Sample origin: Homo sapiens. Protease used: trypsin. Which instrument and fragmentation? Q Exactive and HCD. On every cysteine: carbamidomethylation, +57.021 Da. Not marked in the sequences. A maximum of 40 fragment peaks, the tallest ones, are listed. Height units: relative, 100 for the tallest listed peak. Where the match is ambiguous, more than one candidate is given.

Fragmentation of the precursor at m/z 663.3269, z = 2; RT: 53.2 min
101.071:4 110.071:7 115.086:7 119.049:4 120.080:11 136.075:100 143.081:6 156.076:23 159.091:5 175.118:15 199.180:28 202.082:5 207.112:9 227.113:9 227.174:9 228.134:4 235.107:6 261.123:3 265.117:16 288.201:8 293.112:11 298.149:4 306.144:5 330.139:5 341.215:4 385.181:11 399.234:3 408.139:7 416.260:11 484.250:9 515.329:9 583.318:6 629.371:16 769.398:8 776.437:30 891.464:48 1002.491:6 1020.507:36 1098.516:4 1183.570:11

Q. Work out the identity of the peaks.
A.
175.118,y1 +R
288.201,y2 +L
416.260,y3 +Q
515.329,y4 +V
629.371,y5 +N
776.437,y6 +F
891.464,y7 +D
1020.507,y8 +E
1183.570,y9 +Y
143.081,b2 +AA
306.144,b3 +Y
399.234,y3-NH3
1002.491,y8-H2O
115.086,a2
207.112,internal AY-CO
228.134,internal VQ
235.107,internal AY
265.117,internal YE-CO
293.112,internal YE
341.215,internal VQL
408.139,internal YED
101.071,imm Q
120.080,imm F
136.075,imm Y

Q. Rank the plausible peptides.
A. {"AAYEDFNVQLR": 0.99}